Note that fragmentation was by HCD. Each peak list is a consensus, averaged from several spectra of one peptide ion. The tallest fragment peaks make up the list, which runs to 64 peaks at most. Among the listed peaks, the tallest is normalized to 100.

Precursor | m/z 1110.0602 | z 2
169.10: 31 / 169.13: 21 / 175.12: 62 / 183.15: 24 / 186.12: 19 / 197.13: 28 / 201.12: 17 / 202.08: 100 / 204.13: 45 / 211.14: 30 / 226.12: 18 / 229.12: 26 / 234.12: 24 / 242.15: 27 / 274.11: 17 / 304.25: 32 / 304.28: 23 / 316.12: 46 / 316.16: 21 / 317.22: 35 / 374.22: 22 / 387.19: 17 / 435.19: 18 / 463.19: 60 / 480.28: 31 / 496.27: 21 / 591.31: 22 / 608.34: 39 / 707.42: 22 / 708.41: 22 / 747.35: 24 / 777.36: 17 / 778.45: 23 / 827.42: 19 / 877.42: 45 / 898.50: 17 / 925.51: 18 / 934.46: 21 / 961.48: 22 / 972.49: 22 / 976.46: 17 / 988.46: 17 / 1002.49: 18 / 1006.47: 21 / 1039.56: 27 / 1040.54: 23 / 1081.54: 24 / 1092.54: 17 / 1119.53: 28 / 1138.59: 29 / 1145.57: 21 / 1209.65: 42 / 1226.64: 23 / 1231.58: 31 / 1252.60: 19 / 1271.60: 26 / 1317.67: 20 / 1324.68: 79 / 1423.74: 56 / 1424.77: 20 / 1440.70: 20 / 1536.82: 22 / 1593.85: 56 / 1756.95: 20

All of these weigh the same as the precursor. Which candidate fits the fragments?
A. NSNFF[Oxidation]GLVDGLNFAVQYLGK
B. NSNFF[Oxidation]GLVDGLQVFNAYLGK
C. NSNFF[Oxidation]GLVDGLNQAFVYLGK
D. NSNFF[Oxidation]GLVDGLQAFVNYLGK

Which one? A, NSNFF[Oxidation]GLVDGLNFAVQYLGK. For the b and y ions, the match counts are 17 for A, 13 for B, 14 for C and 13 for D.

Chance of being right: 99%
Assignments:
* 202.08 = b2
* 1324.68 = y12
* 463.19 = b4
* 1593.85 = y15
* 1423.74 = y13
* 316.12 = b3
* 204.13 = y2
* 877.42 = b8-18
* 1209.65 = y11
* 608.34 = y5
* 317.22 = y3
* 480.28 = y4
* 1039.56 = y9
* 778.45 = y7
* 1536.82 = y14
* 591.31 = y5-17
* 707.42 = y6
* 1756.95 = y16
* 186.12 = y2-18
* 925.51 = y8
* 435.19 = a4